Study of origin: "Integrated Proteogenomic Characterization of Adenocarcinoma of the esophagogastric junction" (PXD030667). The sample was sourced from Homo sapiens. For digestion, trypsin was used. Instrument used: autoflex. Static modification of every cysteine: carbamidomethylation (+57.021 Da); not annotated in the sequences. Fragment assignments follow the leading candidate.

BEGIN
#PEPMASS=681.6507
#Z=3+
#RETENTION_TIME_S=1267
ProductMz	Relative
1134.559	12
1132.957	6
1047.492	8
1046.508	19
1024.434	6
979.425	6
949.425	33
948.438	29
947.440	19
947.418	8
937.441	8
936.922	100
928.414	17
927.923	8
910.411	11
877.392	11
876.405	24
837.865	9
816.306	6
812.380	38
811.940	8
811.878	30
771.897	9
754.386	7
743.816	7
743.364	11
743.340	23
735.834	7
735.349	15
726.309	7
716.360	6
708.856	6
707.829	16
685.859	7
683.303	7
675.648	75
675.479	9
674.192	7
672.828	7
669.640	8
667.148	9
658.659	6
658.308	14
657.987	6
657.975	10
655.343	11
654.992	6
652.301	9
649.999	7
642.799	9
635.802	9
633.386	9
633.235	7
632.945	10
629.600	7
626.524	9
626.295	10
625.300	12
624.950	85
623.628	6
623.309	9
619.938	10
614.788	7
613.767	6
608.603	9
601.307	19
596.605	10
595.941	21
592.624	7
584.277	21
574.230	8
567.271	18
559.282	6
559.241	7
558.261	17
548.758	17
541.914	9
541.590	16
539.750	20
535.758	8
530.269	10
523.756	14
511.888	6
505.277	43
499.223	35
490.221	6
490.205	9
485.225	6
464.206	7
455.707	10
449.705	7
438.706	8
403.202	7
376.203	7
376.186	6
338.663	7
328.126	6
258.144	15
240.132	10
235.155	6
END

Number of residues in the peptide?
19 residues in total.

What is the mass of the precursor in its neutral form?
2041.930 Da [(m/z − 1.00728) × 3].

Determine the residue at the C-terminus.
Residue: lysine (K).

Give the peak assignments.
240.132,b3-H2O
258.144,b3
403.202,b4-H2O
438.706,y7++
455.707,b9++
490.221,b10-H2O++
499.223,b10++
505.277,y5
523.756,y9++
530.269,a5
539.750,b11-H2O++
548.758,b11++
558.261,b5
567.271,y10++
584.277,b12++
595.941,y16+++
624.950,y17+++
635.802,y11++
657.975,y18+++
658.308,y18+++ M+1
675.648,precursor-H2O+++
707.829,y13++
743.340,y14++
811.878,y15++
812.380,y15++ M+1
837.865,b16-H2O++
876.405,y7
910.411,b9
927.923,y17-H2O++
928.414,y17-NH3++
936.922,y17++
947.440,y8
979.425,b10-H2O
1046.508,y9

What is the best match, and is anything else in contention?
1. AVSYHASGHSVAY[+79.9663]KPGGFK (confidence 99%)